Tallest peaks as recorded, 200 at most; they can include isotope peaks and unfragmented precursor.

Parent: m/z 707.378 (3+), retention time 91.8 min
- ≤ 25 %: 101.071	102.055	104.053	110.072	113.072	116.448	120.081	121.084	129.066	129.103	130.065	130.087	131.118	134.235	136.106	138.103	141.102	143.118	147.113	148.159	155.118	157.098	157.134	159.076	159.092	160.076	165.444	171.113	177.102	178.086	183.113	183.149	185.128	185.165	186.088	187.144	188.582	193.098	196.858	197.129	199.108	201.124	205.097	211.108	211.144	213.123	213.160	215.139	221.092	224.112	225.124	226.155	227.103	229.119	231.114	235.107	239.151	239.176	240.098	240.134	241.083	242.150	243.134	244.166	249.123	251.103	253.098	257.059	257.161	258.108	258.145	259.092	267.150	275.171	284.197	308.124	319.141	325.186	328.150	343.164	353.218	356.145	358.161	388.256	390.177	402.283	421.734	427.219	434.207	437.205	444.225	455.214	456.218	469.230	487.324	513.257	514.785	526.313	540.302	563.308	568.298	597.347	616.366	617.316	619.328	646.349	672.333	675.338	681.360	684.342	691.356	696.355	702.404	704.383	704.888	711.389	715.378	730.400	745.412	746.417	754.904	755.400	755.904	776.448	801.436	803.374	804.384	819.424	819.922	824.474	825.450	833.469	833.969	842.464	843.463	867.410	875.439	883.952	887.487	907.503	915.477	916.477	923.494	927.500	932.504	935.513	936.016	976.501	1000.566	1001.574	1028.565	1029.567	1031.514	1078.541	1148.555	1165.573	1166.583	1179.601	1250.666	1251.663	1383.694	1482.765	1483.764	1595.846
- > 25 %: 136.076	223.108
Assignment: SYGFNAARLANLPEEVIQK
Confidence in the match: 99%
Mods: none | Elemental formula: C95H150N26O29 | Bond coverage: 13 of 18 | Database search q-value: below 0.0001 | Protein match: DNA mismatch repair protein Msh6 (Msh6, P54276) | Organism: Mus musculus | Precursor neutral mass: 2119.112 Da
Annotation: 101.071: Imm-Q, 102.055: Imm-E, 120.081: Imm-F, 121.084: Imm-F iso1, 129.103: y1-H2O, 130.087: y1-NH3, 136.076: Imm-Y, 147.113: y1, 157.134: internal LA-CO, 177.102: internal GF-CO, 183.149: internal LP-CO, 185.128: internal LA, 185.165: internal VI-CO, 186.088: internal NA, 193.098: internal YG-CO, 199.108: internal PE-CO, 201.124: internal EV-CO, 205.097: internal GF, 211.108: internal EV-H2O, 211.144: internal LP, 213.160: internal VI, 221.092: internal YG, 223.108: a2, 224.112: a2 iso1, 227.103: internal PE, 229.119: internal EV, 241.083: internal EE-H2O, 242.150: internal IQ, 244.166: y4++, 251.103: b2, 257.161: y2-H2O, 258.145: y2-NH3, 259.092: internal EE, 275.171: y2, 308.124: b3, 319.141: internal GFN, 325.186: internal NLP, 356.145: internal PEE, 358.161: internal EEV, 388.256: y3, 390.177: internal GFNA, 421.734: y7++, 434.207: b8++, 455.214: internal PEEV, 456.218: internal PEEV iso1, 469.230: internal LPEE, 487.324: y4, 568.298: internal PEEVI, 616.366: y5, 696.355: internal PEEVIQ, 745.412: y6, 746.417: y6 iso1, 776.448: y14++, 833.469: y15++, 833.969: y15++ iso1, 842.464: y7, 843.463: y7 iso1, 867.410: b8, 935.513: y17++, 936.016: y17++ iso1, 1148.555: b11-NH3, 1165.573: b11, 1166.583: b11 iso1

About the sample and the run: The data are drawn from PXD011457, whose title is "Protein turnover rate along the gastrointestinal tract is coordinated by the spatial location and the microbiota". Species: Mus musculus. Protease used: trypsin. Note that fragmentation was by HCD.